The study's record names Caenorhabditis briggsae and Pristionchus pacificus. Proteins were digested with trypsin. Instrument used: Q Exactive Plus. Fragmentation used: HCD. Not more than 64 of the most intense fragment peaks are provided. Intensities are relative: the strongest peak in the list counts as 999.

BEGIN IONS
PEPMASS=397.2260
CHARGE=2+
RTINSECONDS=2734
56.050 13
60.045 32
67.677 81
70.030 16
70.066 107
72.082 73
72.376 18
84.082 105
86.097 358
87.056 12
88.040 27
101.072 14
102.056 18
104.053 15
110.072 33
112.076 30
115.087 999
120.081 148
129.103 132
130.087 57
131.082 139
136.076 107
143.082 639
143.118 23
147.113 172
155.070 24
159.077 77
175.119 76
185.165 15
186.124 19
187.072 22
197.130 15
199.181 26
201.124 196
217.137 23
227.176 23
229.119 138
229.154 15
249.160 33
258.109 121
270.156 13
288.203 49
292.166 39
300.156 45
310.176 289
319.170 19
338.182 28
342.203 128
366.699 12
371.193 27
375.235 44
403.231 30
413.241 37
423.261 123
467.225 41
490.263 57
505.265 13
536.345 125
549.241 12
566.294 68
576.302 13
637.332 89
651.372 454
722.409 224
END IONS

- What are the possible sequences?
  1) AADLLYK | near certain

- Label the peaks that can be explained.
  84.082 (imm. K-NH3), 86.097 (imm. L/I), 88.040 (imm. D), 115.087 (a2), 129.103 (y1-H2O), 130.087 (y1-NH3), 136.076 (imm. Y), 143.082 (b2), 147.113 (y1), 159.077 (int. AD-CO), 187.072 (int. AD), 199.181 (int. LL-CO), 201.124 (int. DL-CO), 227.176 (int. LL), 229.119 (int. DL), 258.109 (b3), 292.166 (y2-H2O), 300.156 (int. ADL), 310.176 (y2), 342.203 (int. DLL), 371.193 (b4), 413.241 (int. ADLL), 423.261 (y3), 505.265 (int. DLLY), 536.345 (y4), 651.372 (y5), 722.409 (y6)

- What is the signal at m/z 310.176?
  The signal at m/z 310.176 corresponds to y2, namely the last 2 residues (YK), charge 1+.

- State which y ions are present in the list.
  y1, y2, y3, y4, y5 and y6.

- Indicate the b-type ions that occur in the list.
  b2, b3 and b4.